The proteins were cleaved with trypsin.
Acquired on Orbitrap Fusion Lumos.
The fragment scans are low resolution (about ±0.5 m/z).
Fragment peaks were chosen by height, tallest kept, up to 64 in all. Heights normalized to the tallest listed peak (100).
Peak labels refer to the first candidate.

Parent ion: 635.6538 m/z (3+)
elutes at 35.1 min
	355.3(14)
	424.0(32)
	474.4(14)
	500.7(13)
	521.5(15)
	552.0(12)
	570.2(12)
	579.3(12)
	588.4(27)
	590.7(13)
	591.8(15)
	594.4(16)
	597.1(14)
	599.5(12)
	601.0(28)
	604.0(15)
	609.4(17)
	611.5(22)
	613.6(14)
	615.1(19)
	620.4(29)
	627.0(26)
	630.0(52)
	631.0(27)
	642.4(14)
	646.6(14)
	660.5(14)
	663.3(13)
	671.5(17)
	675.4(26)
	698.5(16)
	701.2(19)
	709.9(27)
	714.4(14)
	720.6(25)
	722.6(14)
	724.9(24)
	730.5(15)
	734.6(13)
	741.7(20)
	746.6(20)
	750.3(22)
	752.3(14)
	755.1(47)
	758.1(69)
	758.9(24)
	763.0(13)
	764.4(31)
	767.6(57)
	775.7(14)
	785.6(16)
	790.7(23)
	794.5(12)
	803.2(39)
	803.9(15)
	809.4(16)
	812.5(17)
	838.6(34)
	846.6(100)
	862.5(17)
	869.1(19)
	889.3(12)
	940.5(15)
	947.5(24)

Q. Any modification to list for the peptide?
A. No, there is none to report.

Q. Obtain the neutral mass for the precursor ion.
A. Take the m/z, subtract 1.00728, multiply what remains by 3, and you get 1903.940 Da.

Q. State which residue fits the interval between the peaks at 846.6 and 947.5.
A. The step is 100.9; threonine (T) has residue mass 101.0 and matches it.

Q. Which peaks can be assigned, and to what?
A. 846.6 y8, 424.0 y8++, 947.5 y9 +T, 767.6 y15++, 803.2 y16++ +A, 838.6 y17++ +A, 474.4 y4 or y9++, 630.0 p-H2O+++

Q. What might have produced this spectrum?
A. QTAAGGETNQTPGAFKQAK
Estimated confidence: almost certain, 99%